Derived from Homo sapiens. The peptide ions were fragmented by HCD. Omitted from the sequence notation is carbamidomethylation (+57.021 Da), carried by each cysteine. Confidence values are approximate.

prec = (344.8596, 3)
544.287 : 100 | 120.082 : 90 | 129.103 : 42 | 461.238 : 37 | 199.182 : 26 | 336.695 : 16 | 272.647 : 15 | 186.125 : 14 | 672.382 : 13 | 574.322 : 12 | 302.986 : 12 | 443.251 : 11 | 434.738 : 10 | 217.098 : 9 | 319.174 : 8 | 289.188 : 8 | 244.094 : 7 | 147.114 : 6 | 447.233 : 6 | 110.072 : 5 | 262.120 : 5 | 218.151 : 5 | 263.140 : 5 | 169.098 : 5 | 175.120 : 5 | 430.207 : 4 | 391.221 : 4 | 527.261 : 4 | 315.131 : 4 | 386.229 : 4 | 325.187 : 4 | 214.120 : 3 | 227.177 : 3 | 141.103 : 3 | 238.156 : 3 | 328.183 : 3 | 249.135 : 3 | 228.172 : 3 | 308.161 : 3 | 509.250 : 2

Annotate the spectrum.
| m/z | ion |
|---|---|
| 175.120 | y1 +R |
| 319.174 | y3 +GS |
| 447.233 | y4 +Q |
| 544.287 | y5 +P |
| 272.647 | y5++ |
| 672.382 | y6 +K |
| 336.695 | y6++ |
| 386.229 | y7++ +V |
| 443.251 | y8++ +N |
| 262.120 | b2 +FN |
| 430.207 | y4-NH3 |
| 527.261 | y5-NH3 |
| 328.183 | y6-NH3++ |
| 434.738 | y8-NH3++ |
| 186.125 | int. NV-CO |
| 214.120 | int. NV |
| 228.172 | int. VK |
| 120.082 | immonium F |

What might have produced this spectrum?
FNVKPQGSR
Conf.: 99%

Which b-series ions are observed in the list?
b2.

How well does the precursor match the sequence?
Theoretical m/z 344.8577; mass error +5.6 ppm.

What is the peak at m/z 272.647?
That peak, m/z 272.647, is y5++: the last 5 residues (PQGSR), charge 2+.

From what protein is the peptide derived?
Mitochondrial intermediate peptidase (MIPEP, Q99797), residues 47 to 55.